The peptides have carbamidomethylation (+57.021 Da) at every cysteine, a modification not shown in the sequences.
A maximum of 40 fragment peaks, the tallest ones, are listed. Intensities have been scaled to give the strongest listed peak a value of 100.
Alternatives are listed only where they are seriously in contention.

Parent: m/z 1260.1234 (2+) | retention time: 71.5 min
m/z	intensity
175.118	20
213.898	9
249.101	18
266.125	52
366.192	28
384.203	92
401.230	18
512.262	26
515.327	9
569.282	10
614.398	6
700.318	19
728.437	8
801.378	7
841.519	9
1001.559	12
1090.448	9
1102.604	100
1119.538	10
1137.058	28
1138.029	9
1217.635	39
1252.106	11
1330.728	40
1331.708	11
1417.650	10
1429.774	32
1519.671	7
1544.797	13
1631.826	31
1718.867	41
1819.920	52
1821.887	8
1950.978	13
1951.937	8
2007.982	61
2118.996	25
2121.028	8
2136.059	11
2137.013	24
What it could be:
1. FVHQGMTSSDVLDTCLNVQLVR (confident, 99%)
PTMs: only the fixed ones
Calculated mass: 2518.2308 Da
Precursor error: +0.6 ppm
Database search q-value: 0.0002
Source protein: Adenylosuccinate lyase (HYPDE_33463, N0BE12)
Measured neutral mass: 2518.232 Da
Stretches of unproven order: F1-V2, Q19-V21
Fragment annotation:
175.118	20	y1
213.898	9	n/a
249.101	18	n/a
266.125	52	internal-HQ
366.192	28	b3-H2O
384.203	92	b3
401.230	18	n/a
512.262	26	b4
515.327	9	y4
569.282	10	b5
614.398	6	y5
700.318	19	b6
728.437	8	y6
801.378	7	b7
841.519	9	y7
1001.559	12	y8
1090.448	9	b10
1102.604	100	y9
1119.538	10	n/a
1137.058	28	y20++
1138.029	9	n/a
1217.635	39	y10
1252.106	11	n/a
1330.728	40	y11
1331.708	11	n/a
1417.650	10	b13
1429.774	32	y12
1519.671	7	n/a
1544.797	13	y13
1631.826	31	y14
1718.867	41	y15
1819.920	52	y16
1821.887	8	n/a
1950.978	13	y17
1951.937	8	n/a
2007.982	61	y18
2118.996	25	y19-NH3
2121.028	8	n/a
2136.059	11	y19
2137.013	24	n/a

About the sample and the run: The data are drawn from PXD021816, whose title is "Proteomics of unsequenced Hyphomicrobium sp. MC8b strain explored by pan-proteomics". Sample source (organism): Hyphomicrobium sp. MC8b. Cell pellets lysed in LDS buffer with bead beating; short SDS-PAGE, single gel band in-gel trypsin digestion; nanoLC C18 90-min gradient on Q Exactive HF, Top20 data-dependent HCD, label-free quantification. Sample details: strain: MC8b; material: cells; medium: mineral minimal medium; time: exponential phase; genome: PRJEB40967. The enzyme used for digestion was trypsin. MS/MS acquired on Q Exactive HF.